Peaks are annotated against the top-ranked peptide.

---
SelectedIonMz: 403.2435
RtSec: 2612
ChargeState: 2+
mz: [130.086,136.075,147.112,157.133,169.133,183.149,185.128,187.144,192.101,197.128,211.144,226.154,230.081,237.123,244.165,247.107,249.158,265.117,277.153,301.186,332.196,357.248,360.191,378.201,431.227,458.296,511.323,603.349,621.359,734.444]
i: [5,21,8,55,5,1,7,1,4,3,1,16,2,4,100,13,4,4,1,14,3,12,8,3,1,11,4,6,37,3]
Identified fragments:
130.086,y1-NH3
136.075,imm Y
147.112,y1
157.133,a2
183.149,internal LP-CO
185.128,b2
211.144,internal LP
226.154,y2-H2O
237.123,internal YT-CO
244.165,y2
247.107,internal YT-H2O
249.158,internal LY-CO
265.117,internal YT
277.153,internal LY
357.248,y3
360.191,internal LYT-H2O
378.201,internal LYT
431.227,b4-H2O
458.296,y4
603.349,y5-H2O
621.359,y5
734.444,y6
Putative IDs:
1. ALYTLPK, probability 0.99
Mods: none; Precursor error: -2.6 ppm; Precursor neutral mass: 804.472 Da

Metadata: Sample species: Mus musculus. Experimental condition: material: soleus muscle fiber sarcoplasm, laser-microdissected; extract: tryptic digest. Protease for the digest: trypsin. Note that the instrument was Q Exactive.